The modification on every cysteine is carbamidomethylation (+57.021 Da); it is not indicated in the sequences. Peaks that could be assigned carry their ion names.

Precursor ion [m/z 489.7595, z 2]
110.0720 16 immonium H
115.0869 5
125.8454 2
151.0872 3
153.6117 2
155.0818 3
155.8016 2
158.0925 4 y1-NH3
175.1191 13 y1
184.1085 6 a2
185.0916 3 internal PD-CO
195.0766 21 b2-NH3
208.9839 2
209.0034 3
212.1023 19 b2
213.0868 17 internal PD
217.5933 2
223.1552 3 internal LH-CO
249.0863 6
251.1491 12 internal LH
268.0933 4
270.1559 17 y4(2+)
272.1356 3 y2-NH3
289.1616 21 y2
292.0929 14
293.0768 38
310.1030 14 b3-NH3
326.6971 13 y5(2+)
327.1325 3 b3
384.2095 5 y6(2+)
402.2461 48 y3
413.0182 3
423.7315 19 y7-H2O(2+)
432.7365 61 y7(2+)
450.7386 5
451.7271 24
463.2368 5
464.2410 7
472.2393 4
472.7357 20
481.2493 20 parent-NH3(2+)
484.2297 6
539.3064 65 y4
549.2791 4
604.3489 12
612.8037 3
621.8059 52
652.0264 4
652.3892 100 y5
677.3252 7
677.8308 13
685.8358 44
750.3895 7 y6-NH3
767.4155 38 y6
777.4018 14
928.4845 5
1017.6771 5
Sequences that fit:
* NPDLHLNR	99%
Formula: C41H67N15O13
Calculated monoisotopic mass: 977.5043 Da
Matched intensity: 63%
From protein: Tetratricopeptide repeat protein 5 (TTC5, Q8N0Z6)
Position in protein: 223-230
Neutral mass: 977.504 Da
Stretches of unproven order: none

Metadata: This sample is of Homo sapiens origin. Fragmentation technique: HCD.